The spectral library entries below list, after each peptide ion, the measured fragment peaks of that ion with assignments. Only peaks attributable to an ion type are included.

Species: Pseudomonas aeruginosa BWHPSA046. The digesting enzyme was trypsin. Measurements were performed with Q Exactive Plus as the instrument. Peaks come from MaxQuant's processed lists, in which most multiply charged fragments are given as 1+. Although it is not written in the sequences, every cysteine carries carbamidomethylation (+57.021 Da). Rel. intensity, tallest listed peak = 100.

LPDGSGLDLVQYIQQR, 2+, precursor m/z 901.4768
[136.076, 100%] "imm. Y"
[175.120, 30%] "y1"
[183.149, 17%] "a2"
[431.236, 16%] "y3"
[707.382, 27%] "y5"
[755.368, 12%] "b8"
[818.412, 8%] "y6-NH3"
[835.447, 22%] "y6"
[836.436, 14%] "y15-NH3^2"
[934.492, 29%] "y7"
[1047.585, 25%] "y8"
[1162.625, 20%] "y9"
[1332.717, 17%] "y11"
[1476.780, 9%] "y13"
[1591.820, 9%] "y14"
[1688.858, 50%] "y15"
Confidence: confident